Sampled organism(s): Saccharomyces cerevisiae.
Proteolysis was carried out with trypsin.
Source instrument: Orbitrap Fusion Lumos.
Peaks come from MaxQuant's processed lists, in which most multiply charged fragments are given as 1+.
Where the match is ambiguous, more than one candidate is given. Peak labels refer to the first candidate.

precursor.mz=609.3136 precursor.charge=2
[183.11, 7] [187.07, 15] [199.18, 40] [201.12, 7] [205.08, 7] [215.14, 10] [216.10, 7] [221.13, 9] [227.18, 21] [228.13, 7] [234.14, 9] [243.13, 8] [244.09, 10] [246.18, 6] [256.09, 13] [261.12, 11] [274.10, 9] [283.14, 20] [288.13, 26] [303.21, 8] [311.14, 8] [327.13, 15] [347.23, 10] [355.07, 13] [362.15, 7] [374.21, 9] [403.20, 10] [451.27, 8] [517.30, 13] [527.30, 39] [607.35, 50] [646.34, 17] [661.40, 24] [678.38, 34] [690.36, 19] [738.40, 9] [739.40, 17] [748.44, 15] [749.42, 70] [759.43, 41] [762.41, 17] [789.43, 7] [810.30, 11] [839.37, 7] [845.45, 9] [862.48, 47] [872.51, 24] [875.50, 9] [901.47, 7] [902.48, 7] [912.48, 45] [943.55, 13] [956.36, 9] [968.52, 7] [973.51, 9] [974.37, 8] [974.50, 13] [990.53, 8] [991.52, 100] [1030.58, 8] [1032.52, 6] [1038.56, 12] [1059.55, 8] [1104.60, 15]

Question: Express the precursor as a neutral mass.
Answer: 1216.613 Da [(m/z − 1.00728) × 2].

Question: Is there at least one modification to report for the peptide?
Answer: No modification to report.

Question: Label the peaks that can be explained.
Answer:
234.14	y2
288.13	b3-18
347.23	y3
374.21	PYL internal
607.35	y5
678.38	y6
749.42	y7
912.48	y8
1059.55	y9

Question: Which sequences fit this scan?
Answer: GTFYAAPYLSK
Certainty: 99%

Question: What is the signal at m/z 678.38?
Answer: mz=678.38; ion=y6; description=the last 6 residues (APYLSK), charge 1+